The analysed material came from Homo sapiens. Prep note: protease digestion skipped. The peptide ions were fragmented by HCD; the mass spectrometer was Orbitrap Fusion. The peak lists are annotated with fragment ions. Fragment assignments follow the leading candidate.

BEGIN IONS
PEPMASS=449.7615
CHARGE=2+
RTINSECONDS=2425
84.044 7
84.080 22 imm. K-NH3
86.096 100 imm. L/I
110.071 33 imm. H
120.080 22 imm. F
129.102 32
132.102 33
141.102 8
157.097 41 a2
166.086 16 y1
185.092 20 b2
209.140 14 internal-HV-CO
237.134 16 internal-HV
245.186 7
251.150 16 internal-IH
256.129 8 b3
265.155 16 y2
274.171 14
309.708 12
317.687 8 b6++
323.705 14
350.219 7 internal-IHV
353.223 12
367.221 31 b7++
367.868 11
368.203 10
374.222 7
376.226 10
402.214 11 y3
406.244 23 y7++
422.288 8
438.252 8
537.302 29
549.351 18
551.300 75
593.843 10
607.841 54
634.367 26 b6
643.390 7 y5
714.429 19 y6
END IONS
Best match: SPAKIHVF
ID confidence: confident, 99%
Other candidates: n/a
Modifications: none
Chemical formula: C43H67N11O10
Calculated monoisotopic mass: 897.5072 Da
Mass error: +1.3 ppm
Share of listed intensity explained: 55%
Source protein: Staphylococcal nuclease domain-containing protein 1 (SND1, Q7KZF4)
Position in protein: 755-762
Observed mass: 897.508 Da